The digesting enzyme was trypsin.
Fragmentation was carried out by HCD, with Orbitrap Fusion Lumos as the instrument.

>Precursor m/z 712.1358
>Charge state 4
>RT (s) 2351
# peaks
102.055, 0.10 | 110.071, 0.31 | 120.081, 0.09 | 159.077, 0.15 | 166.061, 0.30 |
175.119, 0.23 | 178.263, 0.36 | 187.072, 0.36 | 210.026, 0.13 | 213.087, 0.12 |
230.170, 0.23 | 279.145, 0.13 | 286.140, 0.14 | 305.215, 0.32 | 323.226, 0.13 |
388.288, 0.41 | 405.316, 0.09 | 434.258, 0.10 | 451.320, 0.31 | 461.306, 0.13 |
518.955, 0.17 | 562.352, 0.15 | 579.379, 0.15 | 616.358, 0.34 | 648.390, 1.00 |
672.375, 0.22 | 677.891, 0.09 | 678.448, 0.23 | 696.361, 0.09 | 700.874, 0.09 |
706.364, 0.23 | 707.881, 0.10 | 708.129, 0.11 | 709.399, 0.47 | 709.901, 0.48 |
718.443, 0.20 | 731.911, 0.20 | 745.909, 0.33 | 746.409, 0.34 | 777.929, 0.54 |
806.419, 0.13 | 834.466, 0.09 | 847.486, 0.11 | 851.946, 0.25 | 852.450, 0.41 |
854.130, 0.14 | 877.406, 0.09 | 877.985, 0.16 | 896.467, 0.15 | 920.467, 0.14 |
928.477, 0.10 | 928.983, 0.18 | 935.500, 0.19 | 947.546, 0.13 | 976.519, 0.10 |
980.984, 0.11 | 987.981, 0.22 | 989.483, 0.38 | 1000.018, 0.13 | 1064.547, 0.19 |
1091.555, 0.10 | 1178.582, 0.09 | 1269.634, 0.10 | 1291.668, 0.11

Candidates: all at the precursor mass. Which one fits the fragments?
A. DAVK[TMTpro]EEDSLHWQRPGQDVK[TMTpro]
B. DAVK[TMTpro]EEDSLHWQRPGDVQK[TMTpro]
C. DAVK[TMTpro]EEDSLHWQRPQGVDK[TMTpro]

The answer is B, DAVK[TMTpro]EEDSLHWQRPGDVQK[TMTpro].

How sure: 0.99
Assignments:
mz,ion
102.055,imm. E
110.071,imm. H
159.077,a2
187.072,b2
286.140,b3
305.215,intact tag
451.320,y1
518.955,y10^3
562.352,y2-NH3
579.379,y2
616.358,y8^2
678.448,y3
707.881,p-NH3^4
708.129,p-NH3^4 isotope
709.399,y9^2
709.901,y9^2 isotope
718.443,b4
777.929,y10^2
806.419,int. K[TMTpro]EED
834.466,y11^2
847.486,b5
854.130,y16^3
877.985,y12^2
935.500,y13^2
947.546,y6
976.519,b6
1000.018,y14^2
1064.547,y15^2
1091.555,b7
1178.582,b8
1291.668,b9